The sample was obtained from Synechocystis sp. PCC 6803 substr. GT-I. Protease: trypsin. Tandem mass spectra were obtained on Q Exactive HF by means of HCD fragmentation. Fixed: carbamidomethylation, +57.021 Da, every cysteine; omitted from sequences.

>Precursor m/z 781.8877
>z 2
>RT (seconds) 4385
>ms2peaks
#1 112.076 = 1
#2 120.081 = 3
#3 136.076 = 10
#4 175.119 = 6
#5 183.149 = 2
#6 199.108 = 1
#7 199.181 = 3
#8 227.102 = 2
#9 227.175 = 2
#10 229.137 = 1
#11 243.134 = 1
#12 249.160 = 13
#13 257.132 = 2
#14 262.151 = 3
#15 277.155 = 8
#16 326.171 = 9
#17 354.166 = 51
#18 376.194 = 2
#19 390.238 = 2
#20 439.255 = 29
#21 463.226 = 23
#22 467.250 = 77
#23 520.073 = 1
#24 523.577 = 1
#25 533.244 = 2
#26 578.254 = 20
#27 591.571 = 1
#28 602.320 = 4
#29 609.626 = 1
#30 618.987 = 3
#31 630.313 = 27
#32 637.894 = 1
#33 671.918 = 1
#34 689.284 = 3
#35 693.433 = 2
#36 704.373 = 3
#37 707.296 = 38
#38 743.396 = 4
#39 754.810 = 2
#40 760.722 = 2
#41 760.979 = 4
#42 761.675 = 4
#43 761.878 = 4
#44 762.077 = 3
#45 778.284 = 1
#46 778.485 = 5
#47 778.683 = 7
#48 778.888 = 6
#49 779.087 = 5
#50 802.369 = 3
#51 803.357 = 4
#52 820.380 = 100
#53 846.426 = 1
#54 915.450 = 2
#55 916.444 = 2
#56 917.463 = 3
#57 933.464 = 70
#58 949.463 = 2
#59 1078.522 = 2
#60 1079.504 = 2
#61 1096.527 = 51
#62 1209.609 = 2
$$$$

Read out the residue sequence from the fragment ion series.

The precursor, m/z 781.8877 with charge state 2+, has neutral mass 1561.761 Da.

The y-ion series, read from the C-terminus, with a start of 19.018 (water plus a proton):
y1 175.119: +156.101 = R
y2 262.151: +87.032 = S
y3 376.194: +114.043 = N
y4 463.226: +87.032 = S
y5 578.254: +115.028 = D
y6 707.296: +129.042 = E
y7 820.380: +113.084 = L/I
y8 933.464: +113.084 = L/I
y9 1096.527: +163.063 = Y
y10 1209.609: +113.082 = L/I
Gap from the last y ion to MH+: 353.16 = a stretch that the mass alone does not identify

The b series goes from the N-terminus, and its starting value is a proton (1.007):
b? 354.166: +353.159 = a stretch that the mass alone does not identify
b? 467.250: +113.084 = L/I
b? 630.313: +163.063 = Y
b? 743.396: +113.083 = L/I

Result: {353.159}LYLLEDSNSR, incomplete where a mass is shown. L is written for L/I.

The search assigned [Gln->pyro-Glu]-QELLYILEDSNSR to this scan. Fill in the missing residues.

The gap of 353.159 is [Gln->pyro-Glu]-QEL, calculated 353.159.
Calculated mass 1561.762 Da; observed 1561.761 Da.

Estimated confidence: 99%
Fragment matches:
- 175.119: y1
- 262.151: y2
- 376.194: y3
- 463.226: y4
- 578.254: y5
- 707.296: y6
- 820.380: y7
- 933.464: y8
- 1096.527: y9
- 1209.609: y10
- 354.166: b3
- 467.250: b4
- 630.313: b5
- 743.396: b6
- 689.284: y6-H2O
- 802.369: y7-H2O
- 803.357: y7-NH3
- 915.450: y8-H2O
- 916.444: y8-NH3
- 1078.522: y9-H2O
- 1079.504: y9-NH3
- 326.171: a3
- 439.255: a4
- 602.320: a5
- 199.181: internal-LL-CO
- 227.175: internal-LL
- 243.134: internal-EL
- 249.160: internal-LY-CO
- 277.155: internal-LY
- 390.238: internal-LLY
- 136.076: imm. Y